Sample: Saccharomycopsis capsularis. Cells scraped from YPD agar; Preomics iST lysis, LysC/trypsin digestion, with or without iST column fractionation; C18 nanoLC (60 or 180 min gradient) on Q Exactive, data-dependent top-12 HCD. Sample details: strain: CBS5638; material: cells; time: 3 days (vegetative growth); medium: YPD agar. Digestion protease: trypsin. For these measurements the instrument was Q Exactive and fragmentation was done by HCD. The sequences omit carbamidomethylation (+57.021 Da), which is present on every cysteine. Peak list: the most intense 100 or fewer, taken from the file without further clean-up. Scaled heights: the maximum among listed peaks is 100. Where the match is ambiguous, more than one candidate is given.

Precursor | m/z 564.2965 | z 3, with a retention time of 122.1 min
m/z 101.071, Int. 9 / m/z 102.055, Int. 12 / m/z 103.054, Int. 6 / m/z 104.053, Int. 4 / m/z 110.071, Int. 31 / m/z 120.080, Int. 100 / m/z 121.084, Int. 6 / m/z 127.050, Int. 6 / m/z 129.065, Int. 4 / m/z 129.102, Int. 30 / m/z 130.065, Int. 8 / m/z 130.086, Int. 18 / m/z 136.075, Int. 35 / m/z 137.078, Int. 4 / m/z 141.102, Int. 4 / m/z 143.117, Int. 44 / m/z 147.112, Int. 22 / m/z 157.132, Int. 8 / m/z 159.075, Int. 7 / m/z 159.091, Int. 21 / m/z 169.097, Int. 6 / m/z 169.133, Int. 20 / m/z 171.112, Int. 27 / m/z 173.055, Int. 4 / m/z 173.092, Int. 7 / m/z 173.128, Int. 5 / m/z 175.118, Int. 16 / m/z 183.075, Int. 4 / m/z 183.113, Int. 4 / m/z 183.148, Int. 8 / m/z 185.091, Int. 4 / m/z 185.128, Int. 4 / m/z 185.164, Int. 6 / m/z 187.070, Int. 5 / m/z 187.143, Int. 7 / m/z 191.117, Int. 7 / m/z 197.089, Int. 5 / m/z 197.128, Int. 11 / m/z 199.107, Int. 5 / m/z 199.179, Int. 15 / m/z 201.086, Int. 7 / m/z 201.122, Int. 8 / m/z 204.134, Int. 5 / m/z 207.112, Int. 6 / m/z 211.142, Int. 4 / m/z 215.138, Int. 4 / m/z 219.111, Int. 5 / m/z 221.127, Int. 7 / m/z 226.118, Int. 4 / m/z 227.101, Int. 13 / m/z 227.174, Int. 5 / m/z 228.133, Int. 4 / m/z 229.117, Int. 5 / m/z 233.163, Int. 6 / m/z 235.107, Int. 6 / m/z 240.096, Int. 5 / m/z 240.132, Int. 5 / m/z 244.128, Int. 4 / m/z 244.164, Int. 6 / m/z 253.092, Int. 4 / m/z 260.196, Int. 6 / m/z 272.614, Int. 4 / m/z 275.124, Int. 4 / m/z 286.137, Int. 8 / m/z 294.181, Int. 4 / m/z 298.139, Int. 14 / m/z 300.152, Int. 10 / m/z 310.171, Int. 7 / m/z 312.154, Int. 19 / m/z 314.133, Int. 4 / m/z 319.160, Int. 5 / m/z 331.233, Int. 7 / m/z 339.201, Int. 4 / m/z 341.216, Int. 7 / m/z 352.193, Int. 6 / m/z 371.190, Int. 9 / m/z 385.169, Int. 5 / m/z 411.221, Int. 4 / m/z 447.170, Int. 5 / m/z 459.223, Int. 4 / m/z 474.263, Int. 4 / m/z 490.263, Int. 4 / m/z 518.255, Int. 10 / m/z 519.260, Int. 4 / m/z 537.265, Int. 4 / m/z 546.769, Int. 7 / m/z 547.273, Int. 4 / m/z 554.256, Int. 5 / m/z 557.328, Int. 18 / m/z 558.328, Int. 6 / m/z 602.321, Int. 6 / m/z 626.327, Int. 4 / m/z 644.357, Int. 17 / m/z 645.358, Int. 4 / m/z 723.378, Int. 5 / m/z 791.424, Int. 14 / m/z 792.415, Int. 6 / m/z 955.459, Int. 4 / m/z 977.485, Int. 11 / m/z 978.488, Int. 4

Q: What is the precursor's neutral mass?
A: 1689.868 Da = 3 × (m/z − 1.00728).

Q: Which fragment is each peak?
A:
120.08: imm. F
143.12: a2
129.10: y1-18
171.11: b2
147.11: y1
312.15: internal PVD
557.33: y5
130.09: y1-17
644.36: y6
791.42: y7
298.14: internal PEA
102.06: imm. E
977.49: y9
300.15: b3
518.26: b5
371.19: b4
286.14: internal VDA
331.23: y3
260.20: y2
121.08: imm. F+i
558.33: y5+i
385.17: internal SPEA
490.26: a5
519.26: b5+i
459.22: internal FPVD
411.22: internal PEAI
314.13: internal SPE
978.49: y9+i
645.36: y6+i

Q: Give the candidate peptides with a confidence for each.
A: AVEAFPVDAFSPEAIK [99%]

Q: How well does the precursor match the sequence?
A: The calculated m/z equals 564.2944; accordingly, the error equals +3.7 ppm.